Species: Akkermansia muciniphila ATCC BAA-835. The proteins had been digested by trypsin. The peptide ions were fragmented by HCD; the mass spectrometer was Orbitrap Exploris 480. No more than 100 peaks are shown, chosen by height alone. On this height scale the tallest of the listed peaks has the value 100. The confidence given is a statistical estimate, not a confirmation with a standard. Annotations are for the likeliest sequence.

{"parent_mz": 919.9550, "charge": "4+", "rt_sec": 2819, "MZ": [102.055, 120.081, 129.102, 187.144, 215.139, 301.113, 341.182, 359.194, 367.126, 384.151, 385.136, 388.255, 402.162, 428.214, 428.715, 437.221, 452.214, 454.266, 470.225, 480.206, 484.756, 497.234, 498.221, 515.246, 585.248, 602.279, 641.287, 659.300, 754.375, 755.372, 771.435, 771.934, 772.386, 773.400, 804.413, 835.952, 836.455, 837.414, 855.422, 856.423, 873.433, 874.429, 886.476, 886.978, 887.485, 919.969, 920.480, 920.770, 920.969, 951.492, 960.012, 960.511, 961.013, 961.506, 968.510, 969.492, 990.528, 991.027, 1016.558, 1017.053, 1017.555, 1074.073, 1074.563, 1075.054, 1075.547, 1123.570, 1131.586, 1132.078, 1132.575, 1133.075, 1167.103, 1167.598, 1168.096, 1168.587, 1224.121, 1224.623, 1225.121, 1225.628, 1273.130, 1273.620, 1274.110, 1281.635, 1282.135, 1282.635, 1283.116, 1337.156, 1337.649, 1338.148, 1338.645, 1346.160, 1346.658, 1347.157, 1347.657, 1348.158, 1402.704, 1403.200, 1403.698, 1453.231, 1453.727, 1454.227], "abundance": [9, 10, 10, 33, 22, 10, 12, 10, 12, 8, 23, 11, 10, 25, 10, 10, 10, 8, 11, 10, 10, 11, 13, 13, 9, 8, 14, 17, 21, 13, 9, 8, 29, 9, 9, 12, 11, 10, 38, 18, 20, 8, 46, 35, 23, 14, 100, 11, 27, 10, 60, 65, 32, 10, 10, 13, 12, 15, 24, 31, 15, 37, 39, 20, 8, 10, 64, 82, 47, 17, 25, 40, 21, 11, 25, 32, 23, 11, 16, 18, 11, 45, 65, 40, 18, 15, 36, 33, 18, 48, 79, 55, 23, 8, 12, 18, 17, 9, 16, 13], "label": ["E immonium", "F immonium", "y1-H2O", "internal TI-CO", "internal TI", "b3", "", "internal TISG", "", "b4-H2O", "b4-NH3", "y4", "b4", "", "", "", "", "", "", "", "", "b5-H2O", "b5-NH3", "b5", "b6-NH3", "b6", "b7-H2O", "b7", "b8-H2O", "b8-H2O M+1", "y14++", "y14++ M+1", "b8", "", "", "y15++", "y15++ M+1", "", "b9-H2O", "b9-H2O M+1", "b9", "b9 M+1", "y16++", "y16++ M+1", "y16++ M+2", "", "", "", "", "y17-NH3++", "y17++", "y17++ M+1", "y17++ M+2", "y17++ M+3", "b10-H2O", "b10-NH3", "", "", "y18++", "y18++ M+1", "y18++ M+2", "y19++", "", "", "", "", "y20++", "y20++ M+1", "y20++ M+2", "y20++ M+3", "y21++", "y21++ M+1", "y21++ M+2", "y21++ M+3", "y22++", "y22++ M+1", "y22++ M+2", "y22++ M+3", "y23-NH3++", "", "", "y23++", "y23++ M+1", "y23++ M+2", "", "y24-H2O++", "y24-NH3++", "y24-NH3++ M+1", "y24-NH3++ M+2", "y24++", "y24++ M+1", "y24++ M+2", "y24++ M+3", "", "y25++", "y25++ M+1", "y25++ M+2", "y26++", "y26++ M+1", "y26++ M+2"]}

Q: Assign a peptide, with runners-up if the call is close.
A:
1. QGDTISGITIEDNADDLFTEQADRIAAWNKALGK (confidence 0.99)

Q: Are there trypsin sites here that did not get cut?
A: Missed after R24 and K30; count 2.

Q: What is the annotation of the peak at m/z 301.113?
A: The peak at m/z 301.113 is the ion b3, which here means the first 3 residues (QGD), charge 1+.

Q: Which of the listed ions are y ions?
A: y4, y14, y15, y16, y17, y18, y19, y20, y21, y22, y23, y24, y25 and y26.